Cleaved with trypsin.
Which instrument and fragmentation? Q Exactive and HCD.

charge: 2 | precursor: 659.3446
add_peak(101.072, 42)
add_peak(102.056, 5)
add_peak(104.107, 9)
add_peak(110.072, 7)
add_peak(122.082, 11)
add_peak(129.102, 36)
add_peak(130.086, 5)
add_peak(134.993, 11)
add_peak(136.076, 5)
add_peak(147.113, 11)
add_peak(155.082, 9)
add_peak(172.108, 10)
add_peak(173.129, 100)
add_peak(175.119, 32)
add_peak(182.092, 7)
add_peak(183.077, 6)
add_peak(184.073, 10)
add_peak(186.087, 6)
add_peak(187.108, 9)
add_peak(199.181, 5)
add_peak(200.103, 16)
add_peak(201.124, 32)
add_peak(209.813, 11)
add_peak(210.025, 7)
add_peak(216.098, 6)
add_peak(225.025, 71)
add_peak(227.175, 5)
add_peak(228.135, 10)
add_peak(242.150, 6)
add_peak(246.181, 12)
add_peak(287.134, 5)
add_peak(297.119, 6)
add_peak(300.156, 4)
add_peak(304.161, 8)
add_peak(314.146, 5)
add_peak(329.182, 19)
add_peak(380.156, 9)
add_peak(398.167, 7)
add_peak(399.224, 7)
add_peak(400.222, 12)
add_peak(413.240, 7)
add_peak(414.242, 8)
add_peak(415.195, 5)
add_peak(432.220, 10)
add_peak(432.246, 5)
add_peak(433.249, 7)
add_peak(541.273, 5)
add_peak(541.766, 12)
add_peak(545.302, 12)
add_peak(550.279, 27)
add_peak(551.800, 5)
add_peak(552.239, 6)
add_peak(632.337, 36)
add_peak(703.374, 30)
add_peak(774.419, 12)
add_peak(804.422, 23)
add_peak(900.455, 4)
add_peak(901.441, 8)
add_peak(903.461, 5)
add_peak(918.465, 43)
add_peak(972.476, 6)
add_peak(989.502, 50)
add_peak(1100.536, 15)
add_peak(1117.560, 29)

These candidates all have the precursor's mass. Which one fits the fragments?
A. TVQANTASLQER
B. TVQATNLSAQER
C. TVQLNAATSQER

Answer: A
Count of matched b and y ions: 13 for A, 10 for B and 7 for C.

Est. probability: 99%
Labelled peaks:
imm. Q 101.072
imm. E 102.056
int(QA-28) 172.108
a2 173.129
y1 175.119
int(AN) 186.087
int(QA) 200.103
b2 201.124
int(NT) 216.098
int(VQ) 228.135
int(LQ) 242.150
y2-17 287.134
y2 304.161
int(QAN) 314.146
b3 329.182
b4 400.222
y3-17 415.195
y3 432.220
y4 545.302
y10-18^2 550.279
y5 632.337
y6 703.374
y7 804.422
y8-18 900.455
y8-17 901.441
y8 918.465
y9-17 972.476
y9 989.502
y10-17 1100.536
y10 1117.560